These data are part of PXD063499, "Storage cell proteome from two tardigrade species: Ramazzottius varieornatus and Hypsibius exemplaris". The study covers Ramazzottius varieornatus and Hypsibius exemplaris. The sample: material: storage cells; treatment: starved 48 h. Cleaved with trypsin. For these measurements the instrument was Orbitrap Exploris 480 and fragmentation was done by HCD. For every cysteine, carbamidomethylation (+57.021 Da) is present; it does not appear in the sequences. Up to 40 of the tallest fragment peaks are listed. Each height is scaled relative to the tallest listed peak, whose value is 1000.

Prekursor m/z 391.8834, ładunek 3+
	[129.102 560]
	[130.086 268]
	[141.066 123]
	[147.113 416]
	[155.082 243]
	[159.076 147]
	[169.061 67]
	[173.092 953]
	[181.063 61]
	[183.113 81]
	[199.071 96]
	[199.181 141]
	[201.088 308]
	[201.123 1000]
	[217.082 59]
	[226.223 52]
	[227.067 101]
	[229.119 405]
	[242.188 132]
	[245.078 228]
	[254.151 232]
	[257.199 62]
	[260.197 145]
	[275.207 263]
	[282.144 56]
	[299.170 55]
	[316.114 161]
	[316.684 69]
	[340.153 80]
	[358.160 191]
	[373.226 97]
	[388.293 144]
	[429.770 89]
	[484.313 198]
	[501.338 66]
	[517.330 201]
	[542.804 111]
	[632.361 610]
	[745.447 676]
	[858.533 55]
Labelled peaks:
147.113: y1 +K
275.207: y2 +K
388.293: y3 +L
517.330: y4 +E
632.361: y5 +D
316.684: y5(2+)
745.447: y6 +L
373.226: y6(2+)
858.533: y7 +L
429.770: y7(2+)
201.088: b2 +AE
316.114: b3 +D
129.102: y1-H2O
130.086: y1-NH3
257.199: y2-H2O
542.804: y9-H2O(2+)
173.092: a2
201.123: internal DL-CO
217.082: internal ED-CO
227.067: internal ED-H2O
229.119: internal DL
242.188: internal LK
245.078: internal ED
340.153: internal EDL-H2O
358.160: internal EDL
Sequence: AEDLLDELKK
Confidence: 0.99
Modified residues: none
Theoretical neutral mass: 1172.6289 Da
Intensity explained: 80%
Cleavages seen: 8 of 9
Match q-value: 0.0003
Protein match: PRA1 family protein (RvY_04998, A0A1D1UTI5)
Residues: 186-195
Order not fixed by the main ion series: A1-E2